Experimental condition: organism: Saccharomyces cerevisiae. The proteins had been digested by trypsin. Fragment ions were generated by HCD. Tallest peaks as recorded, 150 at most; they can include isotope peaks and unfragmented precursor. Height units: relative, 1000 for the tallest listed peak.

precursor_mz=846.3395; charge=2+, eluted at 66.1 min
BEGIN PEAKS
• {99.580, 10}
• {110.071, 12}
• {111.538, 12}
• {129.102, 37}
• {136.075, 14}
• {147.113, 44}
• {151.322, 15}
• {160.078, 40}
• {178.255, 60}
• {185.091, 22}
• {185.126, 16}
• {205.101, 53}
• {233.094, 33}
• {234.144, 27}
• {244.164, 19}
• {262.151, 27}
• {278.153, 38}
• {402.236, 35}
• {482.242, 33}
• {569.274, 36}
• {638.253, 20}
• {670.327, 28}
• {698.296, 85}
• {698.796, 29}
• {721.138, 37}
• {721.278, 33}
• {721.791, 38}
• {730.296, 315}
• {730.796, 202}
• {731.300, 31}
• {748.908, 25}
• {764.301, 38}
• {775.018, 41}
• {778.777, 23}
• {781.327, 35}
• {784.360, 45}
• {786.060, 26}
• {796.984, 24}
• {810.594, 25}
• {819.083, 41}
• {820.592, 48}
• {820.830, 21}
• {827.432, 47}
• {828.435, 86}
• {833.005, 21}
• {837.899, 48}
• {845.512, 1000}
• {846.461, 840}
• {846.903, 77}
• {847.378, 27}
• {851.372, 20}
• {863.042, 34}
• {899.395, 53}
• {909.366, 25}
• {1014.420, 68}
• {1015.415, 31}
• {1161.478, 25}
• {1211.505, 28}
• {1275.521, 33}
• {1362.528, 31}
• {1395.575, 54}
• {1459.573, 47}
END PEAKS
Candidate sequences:
1. MTPSNM(+15.99)DDNTSGFMK - 99%
Mods: oxidation on M6
Molecular formula: C67H106N18O27S3
Matched intensity: 31%
Cleavages seen: 11 of 14
Measured neutral mass: 1690.664 Da
Order not shown by the fragments: M1-T2, N5-M6, G12-F13
Fragment annotation: y1-H2O = 129.102, y1 = 147.113, int(PS) = 185.091, a2 = 205.101, b2 = 233.094, y2 = 278.153, y4 = 482.242, y5 = 569.274, y11 2+ = 638.253, y6 = 670.327, y13-CH4SO 2+ = 698.296, y13-CH4SO 2+ isotope = 698.796, y13-NH3 2+ = 721.791, y13 2+ = 730.296, y13 2+ isotope = 730.796, y13 2+ 2nd isotope = 731.300, y7 = 784.360, y8 = 899.395, y9 = 1014.420, y9 isotope = 1015.415, y11-CH4SO = 1211.505, y12 = 1362.528, y13 = 1459.573